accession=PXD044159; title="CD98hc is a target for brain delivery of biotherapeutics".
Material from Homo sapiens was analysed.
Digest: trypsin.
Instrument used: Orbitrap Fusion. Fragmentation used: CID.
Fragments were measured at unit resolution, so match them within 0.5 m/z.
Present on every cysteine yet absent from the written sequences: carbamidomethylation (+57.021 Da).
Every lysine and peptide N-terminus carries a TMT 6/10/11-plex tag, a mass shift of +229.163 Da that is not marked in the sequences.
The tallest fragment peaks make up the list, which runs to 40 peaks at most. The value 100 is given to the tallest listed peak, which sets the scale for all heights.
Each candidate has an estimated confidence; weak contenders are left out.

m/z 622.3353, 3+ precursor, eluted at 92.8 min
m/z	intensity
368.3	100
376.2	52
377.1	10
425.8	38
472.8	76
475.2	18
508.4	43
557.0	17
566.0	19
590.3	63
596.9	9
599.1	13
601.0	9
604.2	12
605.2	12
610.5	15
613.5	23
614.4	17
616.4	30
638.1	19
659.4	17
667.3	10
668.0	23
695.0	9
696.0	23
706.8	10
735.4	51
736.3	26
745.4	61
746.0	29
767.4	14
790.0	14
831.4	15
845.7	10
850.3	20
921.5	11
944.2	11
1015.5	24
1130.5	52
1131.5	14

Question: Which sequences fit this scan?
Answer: {"PMDSNGLADPYVK": "almost certain, 99%"}

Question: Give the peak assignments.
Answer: 368.3 = y4²⁺, 472.8 = b7²⁺, 745.4 = b12²⁺, 1130.5 = b9, 376.2 = y1, 735.4 = y4, 508.4 = b8²⁺, 425.8 = y5²⁺, 616.4 = p-H2O³⁺, 736.3 = y4 M+1, 1015.5 = b8, 696.0 = b11²⁺ or y11-NH3²⁺, 850.3 = y5, 566.0 = b9²⁺, 475.2 = y2, 557.0 = b9-H2O²⁺, 831.4 = b6, 1131.5 = b9 M+1, 605.2 = b10-H2O²⁺, 921.5 = y6, 377.1 = y1 M+1

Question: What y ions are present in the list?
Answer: y1, y2, y4, y5 and y6.

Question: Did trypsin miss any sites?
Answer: Missed sites: 0.

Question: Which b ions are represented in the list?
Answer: b6, b7, b8, b9 and b12.

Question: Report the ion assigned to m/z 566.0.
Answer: That's b9²⁺ at m/z 566.0, in other words the first 9 residues (PMDSNGLAD), charge 2+.